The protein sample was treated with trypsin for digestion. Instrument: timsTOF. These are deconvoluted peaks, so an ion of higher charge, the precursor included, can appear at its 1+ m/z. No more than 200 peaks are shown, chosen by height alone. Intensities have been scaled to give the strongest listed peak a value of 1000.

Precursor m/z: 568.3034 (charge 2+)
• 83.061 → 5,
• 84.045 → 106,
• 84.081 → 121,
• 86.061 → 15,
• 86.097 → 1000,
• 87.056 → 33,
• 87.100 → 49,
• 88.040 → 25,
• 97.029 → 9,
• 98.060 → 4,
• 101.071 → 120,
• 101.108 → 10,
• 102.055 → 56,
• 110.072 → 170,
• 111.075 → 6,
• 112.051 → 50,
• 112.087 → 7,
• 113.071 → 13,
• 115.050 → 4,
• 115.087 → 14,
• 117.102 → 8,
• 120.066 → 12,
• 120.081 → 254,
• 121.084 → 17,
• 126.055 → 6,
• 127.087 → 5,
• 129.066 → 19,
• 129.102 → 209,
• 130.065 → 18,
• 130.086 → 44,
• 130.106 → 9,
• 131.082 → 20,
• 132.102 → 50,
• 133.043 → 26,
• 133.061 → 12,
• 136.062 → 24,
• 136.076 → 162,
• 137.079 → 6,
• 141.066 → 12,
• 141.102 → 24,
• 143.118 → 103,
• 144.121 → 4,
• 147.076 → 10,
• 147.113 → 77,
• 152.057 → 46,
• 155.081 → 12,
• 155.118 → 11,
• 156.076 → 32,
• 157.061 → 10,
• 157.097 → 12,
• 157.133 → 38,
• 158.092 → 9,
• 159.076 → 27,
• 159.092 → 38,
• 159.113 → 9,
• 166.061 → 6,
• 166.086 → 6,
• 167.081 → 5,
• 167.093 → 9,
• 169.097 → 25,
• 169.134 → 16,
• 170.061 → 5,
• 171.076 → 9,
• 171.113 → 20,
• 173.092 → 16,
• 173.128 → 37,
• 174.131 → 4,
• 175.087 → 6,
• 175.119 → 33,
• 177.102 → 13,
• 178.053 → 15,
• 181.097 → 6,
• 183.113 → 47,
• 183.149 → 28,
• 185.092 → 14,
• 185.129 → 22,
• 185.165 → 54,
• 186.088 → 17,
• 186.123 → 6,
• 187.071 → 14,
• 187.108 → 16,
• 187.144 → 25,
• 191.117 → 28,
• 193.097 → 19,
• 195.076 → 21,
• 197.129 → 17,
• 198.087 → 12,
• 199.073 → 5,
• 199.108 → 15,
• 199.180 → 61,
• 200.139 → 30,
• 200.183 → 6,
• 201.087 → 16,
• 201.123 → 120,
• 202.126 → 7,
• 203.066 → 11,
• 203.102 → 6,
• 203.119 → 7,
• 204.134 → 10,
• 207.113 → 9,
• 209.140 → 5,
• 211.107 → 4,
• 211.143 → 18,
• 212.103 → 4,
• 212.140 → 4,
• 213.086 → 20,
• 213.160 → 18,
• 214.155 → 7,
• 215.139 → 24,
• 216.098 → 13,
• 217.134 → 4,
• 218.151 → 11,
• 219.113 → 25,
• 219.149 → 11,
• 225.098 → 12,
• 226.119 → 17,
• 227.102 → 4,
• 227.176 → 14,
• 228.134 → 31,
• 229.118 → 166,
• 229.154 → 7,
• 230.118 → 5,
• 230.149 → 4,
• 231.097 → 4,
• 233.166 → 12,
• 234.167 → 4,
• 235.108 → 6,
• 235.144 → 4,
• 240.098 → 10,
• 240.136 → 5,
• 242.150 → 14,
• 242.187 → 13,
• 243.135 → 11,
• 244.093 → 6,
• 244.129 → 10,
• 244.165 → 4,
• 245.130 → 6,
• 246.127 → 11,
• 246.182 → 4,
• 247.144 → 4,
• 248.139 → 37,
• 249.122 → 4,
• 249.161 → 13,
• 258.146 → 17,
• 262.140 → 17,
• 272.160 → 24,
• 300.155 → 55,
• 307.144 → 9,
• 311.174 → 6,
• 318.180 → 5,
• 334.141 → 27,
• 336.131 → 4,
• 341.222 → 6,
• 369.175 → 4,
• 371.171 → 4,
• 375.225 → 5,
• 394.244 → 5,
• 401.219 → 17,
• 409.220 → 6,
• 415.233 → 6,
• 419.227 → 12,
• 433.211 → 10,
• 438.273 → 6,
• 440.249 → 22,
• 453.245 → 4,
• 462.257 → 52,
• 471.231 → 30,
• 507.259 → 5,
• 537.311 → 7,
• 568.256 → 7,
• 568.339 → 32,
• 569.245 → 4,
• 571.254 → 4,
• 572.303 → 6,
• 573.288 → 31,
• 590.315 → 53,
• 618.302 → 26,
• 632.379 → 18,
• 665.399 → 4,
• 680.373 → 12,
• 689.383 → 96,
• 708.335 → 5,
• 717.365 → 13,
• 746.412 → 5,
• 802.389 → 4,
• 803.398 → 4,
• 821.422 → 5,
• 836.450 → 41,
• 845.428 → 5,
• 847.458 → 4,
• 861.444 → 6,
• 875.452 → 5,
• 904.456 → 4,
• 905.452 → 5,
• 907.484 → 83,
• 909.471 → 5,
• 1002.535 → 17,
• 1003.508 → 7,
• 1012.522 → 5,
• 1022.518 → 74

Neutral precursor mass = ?
In daltons, 1134.592, from (m/z − 1.00728) × 2.

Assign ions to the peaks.
Imm-Q-NH3 at 84.045; Imm-K-NH3 at 84.081; Imm-L/I at 86.097; Imm-L/I 13C at 87.100; Imm-D at 88.040; Imm-Q at 101.071; Imm-K at 101.108; Imm-F at 120.081; Imm-F 13C at 121.084; y1-H2O at 129.102; y1-NH3 at 130.086; y1-H2O 13C at 130.106; y1 at 147.113; internal DA-CO at 159.076; internal DA at 187.071; internal AF-CO at 191.117; internal QS-H2O at 198.087; internal VQ-CO at 200.139; a2 at 201.123; a2 13C at 202.126; b2-H2O at 211.107; internal QS at 216.098; internal AF at 219.113; internal FV-CO at 219.149; internal VQ at 228.134; b2 at 229.118; y2-H2O at 244.129; internal FV at 247.144; y2 at 262.140; a3 at 272.160; b3 at 300.155; internal AFV at 318.180; internal DAF at 334.141; y3 at 375.225; internal DAFV at 433.211; y4 at 462.257; y5-H2O at 572.303; y5-NH3 at 573.288; y5 at 590.315; y6 at 689.383; y7 at 836.450; y8 at 907.484; y9 at 1022.518

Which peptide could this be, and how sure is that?
1) IDAFVQSLDK | very strong, 99%

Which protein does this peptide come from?
O-phosphoseryl-tRNA(Sec) selenium transferase (Sepsecs, Q6P6M7), residues 275 to 284.

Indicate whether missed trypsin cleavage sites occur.
Count: 0.

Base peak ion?
Ion Imm-L/I is the peak at m/z 86.097: the immonium ion of leucine or isoleucine.

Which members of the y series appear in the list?
y1, y2, y3, y4, y5, y6, y7, y8 and y9.